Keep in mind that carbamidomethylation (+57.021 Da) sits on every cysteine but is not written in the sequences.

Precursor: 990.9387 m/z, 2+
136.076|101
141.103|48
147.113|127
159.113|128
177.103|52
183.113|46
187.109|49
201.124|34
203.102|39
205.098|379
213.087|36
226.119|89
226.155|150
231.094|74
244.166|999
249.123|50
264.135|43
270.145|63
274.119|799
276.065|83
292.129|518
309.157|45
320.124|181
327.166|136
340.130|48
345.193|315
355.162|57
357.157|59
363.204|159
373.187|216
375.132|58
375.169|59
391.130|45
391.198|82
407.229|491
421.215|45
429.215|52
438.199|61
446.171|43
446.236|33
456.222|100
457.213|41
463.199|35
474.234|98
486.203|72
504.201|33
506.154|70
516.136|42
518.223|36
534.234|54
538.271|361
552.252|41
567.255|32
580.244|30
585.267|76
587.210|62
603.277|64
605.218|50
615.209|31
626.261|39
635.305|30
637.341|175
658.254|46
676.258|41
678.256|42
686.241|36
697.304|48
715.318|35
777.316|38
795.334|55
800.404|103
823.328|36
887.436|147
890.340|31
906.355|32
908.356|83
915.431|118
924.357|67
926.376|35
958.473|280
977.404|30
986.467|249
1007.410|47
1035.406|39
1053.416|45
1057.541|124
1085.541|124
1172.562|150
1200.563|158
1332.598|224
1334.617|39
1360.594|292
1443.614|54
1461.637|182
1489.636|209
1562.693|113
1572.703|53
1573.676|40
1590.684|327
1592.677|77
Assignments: y2 (244.166) | b3-H2O (274.119) | b3 (292.129) | y3 (407.229) | b2 (205.098) | y4 (538.271) | y13 (1590.684) | y11 (1360.594) | y8 (986.467) | b4-H2O (373.187) | y12 (1489.636) | y5 (637.341) | a4 (363.204) | y10 (1200.563) | y2-H2O (226.155) | int(SV-CO) (159.113) | y1 (147.113) | y9 (1085.541) | y7 (915.431) | y6 (800.404) | imm Y (136.076) | b5-H2O (474.234) | int(CD) (276.065) | b4 (391.198) | int(TECD) (506.154) | b6-H2O (603.277) | int(CDV) (375.132) | b13 (1443.614) | a2 (177.103) | int(SV) (187.109) | int(VT-H2O) (183.113) | int(TEC) (391.130) | a3 (264.135) | int(CDVA) (446.171) | int(VT) (201.124) | b9-H2O (977.404)
Call: FGSVTECDVAS(+27.99)YVMYPK
Conf.: 80%
Alternatives: anything else (prob. 20%)
Measured neutral mass: 1979.863 Da

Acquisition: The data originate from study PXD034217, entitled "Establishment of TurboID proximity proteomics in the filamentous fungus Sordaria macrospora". Species of origin: Sordaria macrospora. Sample conditions: material: mycelium; medium: Sordaria Westergaard's medium with 50 nM biotin and 40 mg/L arginine; time: 4 days growth; treatment: biotin boost 10 µM, 30 min; extract: biotin affinity purification (Strep-Tactin). For digestion, trypsin was used. Note that the instrument was Q Exactive HF. Where isotope peaks gave a fragment's charge, it was converted to its singly charged m/z.